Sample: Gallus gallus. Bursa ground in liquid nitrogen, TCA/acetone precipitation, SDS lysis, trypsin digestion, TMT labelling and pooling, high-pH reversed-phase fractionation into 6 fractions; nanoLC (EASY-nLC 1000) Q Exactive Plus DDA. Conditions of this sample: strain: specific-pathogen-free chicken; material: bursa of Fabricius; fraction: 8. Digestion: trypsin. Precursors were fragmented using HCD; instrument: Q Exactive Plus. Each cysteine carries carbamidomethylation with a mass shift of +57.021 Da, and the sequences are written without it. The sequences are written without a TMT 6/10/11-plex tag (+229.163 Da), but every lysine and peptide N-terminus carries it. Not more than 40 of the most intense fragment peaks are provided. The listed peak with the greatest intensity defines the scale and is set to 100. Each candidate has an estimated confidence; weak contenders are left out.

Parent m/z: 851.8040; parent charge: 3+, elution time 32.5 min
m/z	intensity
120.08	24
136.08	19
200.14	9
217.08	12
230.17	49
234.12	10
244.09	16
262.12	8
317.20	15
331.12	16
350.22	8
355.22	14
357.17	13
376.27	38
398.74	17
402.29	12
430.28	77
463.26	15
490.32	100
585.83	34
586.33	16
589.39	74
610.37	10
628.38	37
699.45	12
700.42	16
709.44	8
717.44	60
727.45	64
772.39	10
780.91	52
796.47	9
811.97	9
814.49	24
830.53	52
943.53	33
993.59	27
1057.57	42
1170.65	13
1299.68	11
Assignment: SIPTVSENLENFYLQVNK - 0.99
Modifications: only the fixed ones | Bonds covered: 15 of 17 | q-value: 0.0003 | Protein: Lumican (LUM, P51890) | Residues: 273-290 | Neutral mass: 2552.390 Da | Residues the ladder does not order: P3-T4, N11-F12
Ion assignments: 120.08 -> immonium F, 136.08 -> immonium Y, 217.08 -> internal SE, 230.17 -> intact tag, 234.12 -> internal NF-CO, 244.09 -> internal EN, 262.12 -> internal NF, 317.20 -> b1, 331.12 -> internal SEN, 357.17 -> internal ENL, 376.27 -> y1, 402.29 -> a2, 430.28 -> b2, 490.32 -> y2, 589.39 -> y3, 610.37 -> b4-H2O, 628.38 -> b4, 700.42 -> y4-NH3, 709.44 -> b5-H2O, 717.44 -> y4, 727.45 -> b5, 796.47 -> b6-H2O, 814.49 -> b6, 830.53 -> y5, 943.53 -> b7, 993.59 -> y6, 1057.57 -> b8, 1170.65 -> b9, 1299.68 -> b10